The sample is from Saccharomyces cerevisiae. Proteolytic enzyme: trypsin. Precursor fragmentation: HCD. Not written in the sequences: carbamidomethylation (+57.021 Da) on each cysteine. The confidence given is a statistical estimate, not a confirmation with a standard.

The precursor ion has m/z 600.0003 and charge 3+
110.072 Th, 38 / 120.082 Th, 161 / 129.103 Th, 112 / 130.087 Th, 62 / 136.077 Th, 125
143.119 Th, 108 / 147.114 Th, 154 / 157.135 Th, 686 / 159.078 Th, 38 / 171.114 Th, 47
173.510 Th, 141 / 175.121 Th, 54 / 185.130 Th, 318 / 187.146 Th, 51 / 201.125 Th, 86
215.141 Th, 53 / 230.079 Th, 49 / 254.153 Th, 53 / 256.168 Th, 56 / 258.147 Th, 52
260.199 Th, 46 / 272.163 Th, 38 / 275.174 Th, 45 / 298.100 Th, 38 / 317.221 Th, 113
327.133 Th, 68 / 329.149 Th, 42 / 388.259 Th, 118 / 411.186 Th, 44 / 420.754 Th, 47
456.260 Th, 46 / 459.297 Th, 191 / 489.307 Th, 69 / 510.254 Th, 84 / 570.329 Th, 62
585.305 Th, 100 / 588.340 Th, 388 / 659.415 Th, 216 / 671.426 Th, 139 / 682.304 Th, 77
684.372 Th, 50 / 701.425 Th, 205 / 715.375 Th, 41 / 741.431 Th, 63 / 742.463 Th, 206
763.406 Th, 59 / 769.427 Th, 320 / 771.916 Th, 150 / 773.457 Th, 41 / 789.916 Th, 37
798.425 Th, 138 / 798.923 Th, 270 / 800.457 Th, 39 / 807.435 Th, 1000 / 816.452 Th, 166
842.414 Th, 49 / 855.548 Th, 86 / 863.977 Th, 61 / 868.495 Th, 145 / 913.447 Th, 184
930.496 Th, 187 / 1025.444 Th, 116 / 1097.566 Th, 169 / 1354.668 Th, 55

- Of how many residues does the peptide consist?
  17 residues in total.

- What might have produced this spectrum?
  {"ALALRDEVNDLEAAGIK": "confident, 99%"}

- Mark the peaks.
  147.11: y1; 260.20: y2; 317.22: y3; 388.26: y4; 459.30: y5; 588.34: y6; 701.43: y7; 816.45: y8; 930.50: y9; 715.38: y13++; 771.92: y14++; 807.44: y15++; 863.98: y16++; 185.13: b2; 256.17: b3; 769.43: b7; 868.50: b8; 1097.57: b10; 129.10: y1-H2O; 130.09: y1-NH3; 570.33: y6-H2O; 763.41: y14-NH3++; 798.43: y15-H2O++; 798.92: y15-NH3++; 157.14: a2; 741.43: a7; 143.12: internal GI-CO; 171.11: internal GI; 230.08: internal ND; 329.15: internal VND; 456.26: internal ALRD

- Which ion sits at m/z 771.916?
  The ion y14++ accounts for m/z 771.916: the last 14 residues (LRDEVNDLEAAGIK), charge 2+.

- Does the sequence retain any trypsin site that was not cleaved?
  Yes, 1; the enzyme did not cut after R5.